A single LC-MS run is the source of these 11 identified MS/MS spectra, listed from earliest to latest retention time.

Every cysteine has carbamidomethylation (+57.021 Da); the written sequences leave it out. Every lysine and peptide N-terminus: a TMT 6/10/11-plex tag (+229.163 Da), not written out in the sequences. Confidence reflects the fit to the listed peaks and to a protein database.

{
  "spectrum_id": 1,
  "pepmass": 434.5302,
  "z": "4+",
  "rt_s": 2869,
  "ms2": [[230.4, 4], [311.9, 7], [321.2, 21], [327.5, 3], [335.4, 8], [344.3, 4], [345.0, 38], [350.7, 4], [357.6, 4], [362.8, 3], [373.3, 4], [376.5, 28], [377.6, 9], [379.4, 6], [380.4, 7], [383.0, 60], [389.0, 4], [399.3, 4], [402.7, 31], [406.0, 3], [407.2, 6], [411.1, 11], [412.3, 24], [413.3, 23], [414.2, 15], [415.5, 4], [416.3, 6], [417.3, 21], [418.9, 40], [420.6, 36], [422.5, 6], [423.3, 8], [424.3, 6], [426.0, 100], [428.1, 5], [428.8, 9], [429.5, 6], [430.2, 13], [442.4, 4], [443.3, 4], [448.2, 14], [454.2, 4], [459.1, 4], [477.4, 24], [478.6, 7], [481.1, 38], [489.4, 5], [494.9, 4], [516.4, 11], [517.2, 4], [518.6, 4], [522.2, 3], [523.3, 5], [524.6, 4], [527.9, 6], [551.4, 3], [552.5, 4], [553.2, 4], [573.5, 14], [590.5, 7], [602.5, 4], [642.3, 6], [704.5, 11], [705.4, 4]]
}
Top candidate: KVHHANLTK
Match confidence: 0.98
Matched peaks:
y1 +K: 376.5
y2 +T: 477.4
y3 +L: 590.5
y4 +N: 704.5
b3^2 +KVH: 412.3
b4^2 +H: 481.1
b4^3: 321.2
b5^3 +A: 345.0
b6^3 +N: 383.0
b7^3 +L: 420.6
b5^2 or y7-H2O^2: 516.4
b6^2 or y3-NH3: 573.5
p-H2O^4: 430.2
y1 iso1: 377.6
y2 iso1: 478.6
y4 iso1: 705.4

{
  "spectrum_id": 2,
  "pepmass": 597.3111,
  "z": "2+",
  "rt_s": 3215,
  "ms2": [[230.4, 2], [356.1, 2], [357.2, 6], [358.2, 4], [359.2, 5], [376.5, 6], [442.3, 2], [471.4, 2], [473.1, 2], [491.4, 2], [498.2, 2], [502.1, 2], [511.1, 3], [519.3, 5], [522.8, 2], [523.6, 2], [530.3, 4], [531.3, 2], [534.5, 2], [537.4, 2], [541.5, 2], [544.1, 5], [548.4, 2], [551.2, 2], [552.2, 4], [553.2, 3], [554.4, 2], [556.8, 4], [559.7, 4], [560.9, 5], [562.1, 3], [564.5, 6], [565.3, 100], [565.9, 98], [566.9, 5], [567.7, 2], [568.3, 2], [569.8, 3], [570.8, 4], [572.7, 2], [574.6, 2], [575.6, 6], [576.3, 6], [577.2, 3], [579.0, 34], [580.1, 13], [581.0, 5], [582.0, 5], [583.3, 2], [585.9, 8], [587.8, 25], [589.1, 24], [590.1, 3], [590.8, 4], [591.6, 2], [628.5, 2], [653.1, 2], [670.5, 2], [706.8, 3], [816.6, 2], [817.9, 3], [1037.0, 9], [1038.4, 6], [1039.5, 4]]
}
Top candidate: AGLENM(ox)ASR
Match confidence: 0.90
Matched peaks:
b3 +AGL: 471.4
y5-H2O: 576.3

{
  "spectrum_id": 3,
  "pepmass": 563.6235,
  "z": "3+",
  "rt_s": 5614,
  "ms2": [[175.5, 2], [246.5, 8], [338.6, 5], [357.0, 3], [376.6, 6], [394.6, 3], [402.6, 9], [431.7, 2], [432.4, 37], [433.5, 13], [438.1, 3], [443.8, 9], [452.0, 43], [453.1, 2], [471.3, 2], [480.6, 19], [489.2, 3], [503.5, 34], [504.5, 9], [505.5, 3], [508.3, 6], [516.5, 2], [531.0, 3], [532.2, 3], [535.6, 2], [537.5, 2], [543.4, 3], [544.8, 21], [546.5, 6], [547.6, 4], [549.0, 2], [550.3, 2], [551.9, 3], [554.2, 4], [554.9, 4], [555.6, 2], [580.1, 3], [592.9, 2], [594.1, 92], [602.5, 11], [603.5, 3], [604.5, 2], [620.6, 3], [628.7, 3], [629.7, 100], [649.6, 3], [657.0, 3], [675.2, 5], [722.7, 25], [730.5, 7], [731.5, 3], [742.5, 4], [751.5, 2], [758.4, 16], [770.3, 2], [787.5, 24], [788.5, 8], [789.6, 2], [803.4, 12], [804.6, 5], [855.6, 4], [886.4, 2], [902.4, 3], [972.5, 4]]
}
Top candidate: GDSGEQVGQVAWAR
Match confidence: 0.99
Matched peaks:
y2 +AR: 246.5
y3 +W: 432.4
y4 +A: 503.5
y5 +V: 602.5
y6 +Q: 730.5
y7 +G: 787.5
y8^2 +V: 443.8
b4: 546.5
b6 +EQ: 803.4
b7 +V: 902.4
b7^2: 452.0
b8^2 +G: 480.6
b9^2 +Q: 544.8
b10^2 +V: 594.1
b11^2 +A: 629.7
b12^2 +W: 722.7
b6^2 or b2: 402.6
y3 iso1: 433.5
y4 iso1: 504.5
y5 iso1: 603.5
y6 iso1: 731.5
y7 iso1: 788.5
b6 iso1: 804.6

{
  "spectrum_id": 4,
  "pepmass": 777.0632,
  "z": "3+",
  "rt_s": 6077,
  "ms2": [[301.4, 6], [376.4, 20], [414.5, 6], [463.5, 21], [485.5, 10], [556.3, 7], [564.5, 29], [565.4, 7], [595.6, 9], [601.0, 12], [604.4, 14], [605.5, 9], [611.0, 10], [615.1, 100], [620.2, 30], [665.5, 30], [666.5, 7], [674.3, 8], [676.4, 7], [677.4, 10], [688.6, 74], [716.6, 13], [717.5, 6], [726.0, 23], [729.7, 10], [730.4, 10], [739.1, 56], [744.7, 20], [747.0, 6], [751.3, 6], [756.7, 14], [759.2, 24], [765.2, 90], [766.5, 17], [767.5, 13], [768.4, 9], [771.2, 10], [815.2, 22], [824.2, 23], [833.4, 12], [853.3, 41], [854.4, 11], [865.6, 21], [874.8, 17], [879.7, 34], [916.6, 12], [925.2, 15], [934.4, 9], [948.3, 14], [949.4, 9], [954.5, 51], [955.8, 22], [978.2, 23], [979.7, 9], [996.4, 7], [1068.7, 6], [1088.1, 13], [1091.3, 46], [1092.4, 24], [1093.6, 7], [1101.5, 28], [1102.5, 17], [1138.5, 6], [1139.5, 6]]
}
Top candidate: ASCESDVLHFTSTTTSK
Match confidence: 0.99
Matched peaks:
y1 +K: 376.4
y2 +S: 463.5
y3 +T: 564.5
y4 +T: 665.5
y5 +T: 766.5
y6 +S: 853.3
y7 +T: 954.5
y8 +F: 1101.5
y9^2 +H: 620.2
y10^2 +L: 676.4
y11^2 +V: 726.0
b1 +A: 301.4
b4 +SCE: 677.4
b8: 1091.3
b9^2 +H: 615.1
b10^2 +F: 688.6
b11^2 +T: 739.1
b13^2 +ST: 833.4
b15^2 +TT: 934.4
y9-H2O^2: 611.0
b15-H2O^2: 925.2
p-H2O^3: 771.2
y3 iso1: 565.4
y4 iso1: 666.5
y6 iso1: 854.4
b8 iso1: 1092.4
y8 iso1: 1102.5

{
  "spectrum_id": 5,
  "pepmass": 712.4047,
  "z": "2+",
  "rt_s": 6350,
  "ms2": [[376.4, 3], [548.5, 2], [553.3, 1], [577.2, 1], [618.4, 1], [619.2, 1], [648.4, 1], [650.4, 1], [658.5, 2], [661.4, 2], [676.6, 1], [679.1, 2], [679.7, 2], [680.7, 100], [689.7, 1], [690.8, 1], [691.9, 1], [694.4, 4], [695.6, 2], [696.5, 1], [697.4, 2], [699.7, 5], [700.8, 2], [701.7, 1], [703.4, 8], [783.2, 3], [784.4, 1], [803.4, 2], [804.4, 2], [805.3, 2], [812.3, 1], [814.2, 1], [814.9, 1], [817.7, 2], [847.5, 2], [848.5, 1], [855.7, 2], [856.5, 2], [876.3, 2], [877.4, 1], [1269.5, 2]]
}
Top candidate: AM(ox)EWITAK
Match confidence: 0.90
Matched peaks:
y1 +K: 376.4
y3 +TA: 548.5
y5 +WI: 847.5
p-H2O^2: 703.4
y5 iso1: 848.5

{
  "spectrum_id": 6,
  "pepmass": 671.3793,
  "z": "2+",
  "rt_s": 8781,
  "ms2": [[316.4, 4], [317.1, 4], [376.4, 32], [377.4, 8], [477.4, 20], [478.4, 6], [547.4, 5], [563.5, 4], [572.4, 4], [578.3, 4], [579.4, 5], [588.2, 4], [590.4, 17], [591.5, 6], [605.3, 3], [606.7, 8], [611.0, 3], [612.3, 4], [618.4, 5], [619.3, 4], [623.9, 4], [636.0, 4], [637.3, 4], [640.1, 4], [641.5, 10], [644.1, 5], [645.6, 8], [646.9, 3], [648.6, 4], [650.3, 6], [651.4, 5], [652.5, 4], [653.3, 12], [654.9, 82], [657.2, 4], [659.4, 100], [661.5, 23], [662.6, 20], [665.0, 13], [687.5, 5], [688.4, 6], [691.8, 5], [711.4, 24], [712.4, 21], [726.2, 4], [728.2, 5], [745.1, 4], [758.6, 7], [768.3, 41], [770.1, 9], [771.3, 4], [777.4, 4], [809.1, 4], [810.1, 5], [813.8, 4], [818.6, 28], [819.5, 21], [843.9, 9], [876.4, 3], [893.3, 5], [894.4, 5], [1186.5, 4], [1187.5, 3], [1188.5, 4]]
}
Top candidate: FAVAWYSLR
Match confidence: 0.90
Matched peaks:
b3 +FAV: 547.4
b4 +A: 618.4
y6-H2O: 777.4
a4: 590.4

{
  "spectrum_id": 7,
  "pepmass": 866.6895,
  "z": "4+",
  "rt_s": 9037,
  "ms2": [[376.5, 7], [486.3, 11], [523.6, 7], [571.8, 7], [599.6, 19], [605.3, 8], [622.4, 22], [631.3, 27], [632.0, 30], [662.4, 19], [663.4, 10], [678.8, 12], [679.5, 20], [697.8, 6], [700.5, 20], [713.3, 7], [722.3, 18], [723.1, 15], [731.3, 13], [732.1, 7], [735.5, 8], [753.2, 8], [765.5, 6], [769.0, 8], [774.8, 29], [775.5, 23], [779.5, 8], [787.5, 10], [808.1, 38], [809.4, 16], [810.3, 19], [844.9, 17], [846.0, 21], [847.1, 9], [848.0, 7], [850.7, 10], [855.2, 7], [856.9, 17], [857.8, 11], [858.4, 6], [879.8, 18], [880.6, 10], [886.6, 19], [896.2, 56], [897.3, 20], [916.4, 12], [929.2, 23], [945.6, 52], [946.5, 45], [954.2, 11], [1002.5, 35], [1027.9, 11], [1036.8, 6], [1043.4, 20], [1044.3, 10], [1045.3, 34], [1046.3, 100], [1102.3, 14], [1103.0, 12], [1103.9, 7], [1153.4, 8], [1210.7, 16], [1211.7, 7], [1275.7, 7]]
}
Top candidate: AGQLTSEEDTLSLVTADHSHVFSFGGYPLR
Match confidence: 0.99
Matched peaks:
y5: 605.3
y6 +G: 662.4
y7 +F: 809.4
y9 +FS: 1043.4
y10^2 +V: 571.8
y17^2: 945.6
y20^2 +LSL: 1102.3
b3 +AGQ: 486.3
b5 +LT: 700.5
b6 +S: 787.5
b7 +E: 916.4
b20^3: 774.8
b21^3 +V: 808.1
b22^3 +F: 856.9
b22-H2O^2: 1275.7
y8 or y16^2: 896.2
y19^2 or b8: 1045.3
y6 iso1: 663.4
y9 iso1: 1044.3

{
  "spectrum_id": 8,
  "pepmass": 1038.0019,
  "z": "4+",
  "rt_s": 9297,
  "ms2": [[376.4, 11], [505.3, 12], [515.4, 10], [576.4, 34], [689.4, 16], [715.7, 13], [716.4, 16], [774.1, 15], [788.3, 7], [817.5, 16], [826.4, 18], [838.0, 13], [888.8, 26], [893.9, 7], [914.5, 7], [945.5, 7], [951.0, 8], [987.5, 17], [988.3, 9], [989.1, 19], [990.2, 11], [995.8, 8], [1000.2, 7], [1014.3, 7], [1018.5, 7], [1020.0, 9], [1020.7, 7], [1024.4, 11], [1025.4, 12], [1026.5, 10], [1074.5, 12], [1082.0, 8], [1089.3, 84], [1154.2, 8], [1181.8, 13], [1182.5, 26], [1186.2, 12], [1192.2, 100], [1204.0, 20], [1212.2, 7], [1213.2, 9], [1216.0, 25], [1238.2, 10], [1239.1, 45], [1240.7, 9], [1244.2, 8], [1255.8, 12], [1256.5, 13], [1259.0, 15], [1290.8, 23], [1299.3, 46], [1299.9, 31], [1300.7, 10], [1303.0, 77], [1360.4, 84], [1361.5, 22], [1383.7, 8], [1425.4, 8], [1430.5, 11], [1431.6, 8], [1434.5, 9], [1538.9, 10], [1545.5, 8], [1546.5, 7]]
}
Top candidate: MVVGGAQAGDAGTYHCTAAEWIQDPDGSWAQIAEK
Match confidence: 0.90
Matched peaks:
y1 +K: 376.4
y2 +E: 505.3
y3 +A: 576.4
y4 +I: 689.4
y5 +Q: 817.5
y6 +A: 888.8
y7 +W: 1074.5
b18^2: 989.1
b19^2 +A: 1024.4
b20^2 +E: 1089.3
b21^2 +W: 1182.5
b23^2 +IQ: 1303.0
b24^2 +D: 1360.4
y20-H2O^2: 1244.2

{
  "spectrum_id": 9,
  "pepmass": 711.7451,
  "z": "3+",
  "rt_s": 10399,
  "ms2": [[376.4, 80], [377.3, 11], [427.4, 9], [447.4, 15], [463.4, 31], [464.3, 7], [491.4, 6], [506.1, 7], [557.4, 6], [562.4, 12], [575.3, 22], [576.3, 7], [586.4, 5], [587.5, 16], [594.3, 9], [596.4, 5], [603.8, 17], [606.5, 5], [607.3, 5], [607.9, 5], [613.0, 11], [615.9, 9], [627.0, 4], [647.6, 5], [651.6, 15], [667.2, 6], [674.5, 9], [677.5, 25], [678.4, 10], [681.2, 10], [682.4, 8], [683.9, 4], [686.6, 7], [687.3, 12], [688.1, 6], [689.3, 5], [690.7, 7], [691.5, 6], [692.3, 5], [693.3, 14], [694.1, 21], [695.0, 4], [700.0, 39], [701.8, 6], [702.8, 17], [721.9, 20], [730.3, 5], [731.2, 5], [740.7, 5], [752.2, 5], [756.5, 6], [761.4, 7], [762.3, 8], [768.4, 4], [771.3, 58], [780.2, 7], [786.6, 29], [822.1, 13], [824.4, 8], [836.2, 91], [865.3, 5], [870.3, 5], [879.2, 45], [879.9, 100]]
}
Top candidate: ELPLAADALTFAEVSK
Match confidence: 0.99
Matched peaks:
y1 +K: 376.4
y2 +S: 463.4
y5 +AEV: 762.3
b10^2: 613.0
b12^2 +FA: 721.9
b13^2 +E: 786.6
b14^2 +V: 836.2
b15^2 +S: 879.9
y4-NH3: 674.5
b11-H2O^2: 677.5
y1 iso1: 377.3
y2 iso1: 464.3

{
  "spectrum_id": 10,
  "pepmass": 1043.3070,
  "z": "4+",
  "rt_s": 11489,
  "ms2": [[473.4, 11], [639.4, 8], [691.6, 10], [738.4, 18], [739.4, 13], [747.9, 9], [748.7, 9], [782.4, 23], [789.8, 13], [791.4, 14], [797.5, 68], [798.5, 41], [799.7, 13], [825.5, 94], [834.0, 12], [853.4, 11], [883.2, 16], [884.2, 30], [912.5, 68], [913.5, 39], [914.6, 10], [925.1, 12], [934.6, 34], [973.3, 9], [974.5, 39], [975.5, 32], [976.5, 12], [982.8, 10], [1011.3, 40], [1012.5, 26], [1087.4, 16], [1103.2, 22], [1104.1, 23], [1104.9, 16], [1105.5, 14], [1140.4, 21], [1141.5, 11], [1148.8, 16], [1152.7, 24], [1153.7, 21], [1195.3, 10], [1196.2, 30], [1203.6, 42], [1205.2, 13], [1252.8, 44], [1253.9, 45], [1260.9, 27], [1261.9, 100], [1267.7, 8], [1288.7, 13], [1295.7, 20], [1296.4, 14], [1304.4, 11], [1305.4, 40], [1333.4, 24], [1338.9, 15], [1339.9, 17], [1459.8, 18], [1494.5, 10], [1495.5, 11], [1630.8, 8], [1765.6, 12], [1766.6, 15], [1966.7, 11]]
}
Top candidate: GGLGGGYGGASGM(ox)GGITAVTVNQSLLSPLVLEVDPNIQAVR
Match confidence: 0.90
Matched peaks:
y4: 473.4
y7 +PNI: 797.5
y8 +D: 912.5
y9 +V: 1011.3
y10 +E: 1140.4
y11 +L: 1253.9
y15^2: 825.5
y20^2: 1103.2
y21^2 +V: 1152.7
y22^2 +T: 1203.6
y23^2 +V: 1252.8
y25^2 +TA: 1338.9
b7: 791.4
b13: 1267.7
b16 +GGI: 1494.5
b16^2: 747.9
b18^2 +TA: 834.0
b23^2: 1104.9
b20-H2O^2: 925.1
b21-H2O^2: 974.5
b27-H2O^2: 1295.7
y7 iso1: 798.5
y8 iso1: 913.5
y9 iso1: 1012.5
y10 iso1: 1141.5
b16 iso1: 1495.5

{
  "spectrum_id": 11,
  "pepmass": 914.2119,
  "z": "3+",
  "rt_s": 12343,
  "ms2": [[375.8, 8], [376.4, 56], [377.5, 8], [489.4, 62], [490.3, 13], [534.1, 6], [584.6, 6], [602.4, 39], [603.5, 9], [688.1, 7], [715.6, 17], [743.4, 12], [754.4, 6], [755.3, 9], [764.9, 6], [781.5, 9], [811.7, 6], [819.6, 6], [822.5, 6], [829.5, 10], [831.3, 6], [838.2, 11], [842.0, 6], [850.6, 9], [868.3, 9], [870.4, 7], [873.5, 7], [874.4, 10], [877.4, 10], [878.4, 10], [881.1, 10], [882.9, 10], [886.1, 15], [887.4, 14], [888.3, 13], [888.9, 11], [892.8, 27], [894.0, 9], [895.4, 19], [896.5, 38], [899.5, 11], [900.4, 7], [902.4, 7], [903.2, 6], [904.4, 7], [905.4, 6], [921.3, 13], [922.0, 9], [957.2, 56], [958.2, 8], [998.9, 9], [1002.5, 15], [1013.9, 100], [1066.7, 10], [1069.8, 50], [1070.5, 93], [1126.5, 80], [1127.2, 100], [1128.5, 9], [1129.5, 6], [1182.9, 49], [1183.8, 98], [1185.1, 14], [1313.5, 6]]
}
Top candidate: AASQSTQVPTITEGVAAALLLLK
Match confidence: 0.90
Matched peaks:
y1 +K: 376.4
y2 +L: 489.4
y3 +L: 602.4
y4 +L: 715.6
y6 +AL: 899.5
y15^2: 870.4
y21^2: 1185.1
b8: 1002.5
b15^2: 850.6
b16^2 +A: 886.1
b18^2 +AA: 957.2
b19^2 +L: 1013.9
b20^2 +L: 1070.5
b21^2 +L: 1126.5
y3-H2O: 584.6
y5-NH3: 811.7
y1 iso1: 377.5
y2 iso1: 490.3
y3 iso1: 603.5
y6 iso1: 900.4

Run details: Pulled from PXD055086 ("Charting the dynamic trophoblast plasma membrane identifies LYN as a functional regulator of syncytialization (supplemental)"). organism=Homo sapiens. The study maps how the plasma membrane proteome of placental cytotrophoblasts changes as they fuse into syncytiotrophoblast. It uses peroxidase-catalyzed proximity biotinylation, streptavidin enrichment and quantitative proteomics across differentiation. This supplemental deposit holds a single run. Conditions of this sample: extract: streptavidin enrichment of proximity-biotinylated plasma membrane proteins. Protease: trypsin. Spectra were acquired by CID fragmentation; the instrument was Orbitrap Fusion Lumos. Fragments were measured at unit resolution, so match them within 0.5 m/z.